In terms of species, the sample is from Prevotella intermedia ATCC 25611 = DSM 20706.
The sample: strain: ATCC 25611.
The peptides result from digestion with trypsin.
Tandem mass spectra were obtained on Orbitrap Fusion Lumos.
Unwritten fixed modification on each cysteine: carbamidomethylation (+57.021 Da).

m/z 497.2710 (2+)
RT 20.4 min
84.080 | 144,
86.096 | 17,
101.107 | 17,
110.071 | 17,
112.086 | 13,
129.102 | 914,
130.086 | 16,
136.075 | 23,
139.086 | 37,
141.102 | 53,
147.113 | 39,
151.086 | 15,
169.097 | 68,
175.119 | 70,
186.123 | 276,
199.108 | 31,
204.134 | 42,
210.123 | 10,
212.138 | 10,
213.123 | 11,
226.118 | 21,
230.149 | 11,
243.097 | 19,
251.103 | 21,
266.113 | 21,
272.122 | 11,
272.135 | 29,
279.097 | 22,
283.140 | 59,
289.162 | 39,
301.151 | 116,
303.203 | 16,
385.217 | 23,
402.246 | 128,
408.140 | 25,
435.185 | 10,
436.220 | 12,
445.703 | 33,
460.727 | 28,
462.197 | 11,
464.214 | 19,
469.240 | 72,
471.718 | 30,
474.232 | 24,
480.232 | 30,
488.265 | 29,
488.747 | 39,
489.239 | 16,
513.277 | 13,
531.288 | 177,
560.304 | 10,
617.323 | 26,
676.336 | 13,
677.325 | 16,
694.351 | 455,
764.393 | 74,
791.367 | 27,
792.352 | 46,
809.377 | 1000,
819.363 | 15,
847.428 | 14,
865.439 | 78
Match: KTFGEQVGK
P(correct): 0.90
Elemental formula: C44H72N12O14 | Intensity explained: 31% | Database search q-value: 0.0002
Peaks accounted for: 129.102 y1-H2O, 84.080 K-NH3 immonium, 865.439 y8, 764.393 y7, 204.134 y2, 147.113 y1, 488.265 precursor-H2O^2+, 617.323 y6, 101.107 a1, 130.086 y1-NH3, 303.203 y3, 847.428 b8, 213.123 b2-NH3, 230.149 b2, 212.138 b2-H2O, 560.304 y5
Likely interfering peptide: GKDYELNR [z=2] - 175.119 y1, 186.123 b2, 289.162 y2, 301.151 b3, 402.246 y3, 464.214 b4, 531.288 y4, 694.351 y5, 809.377 y6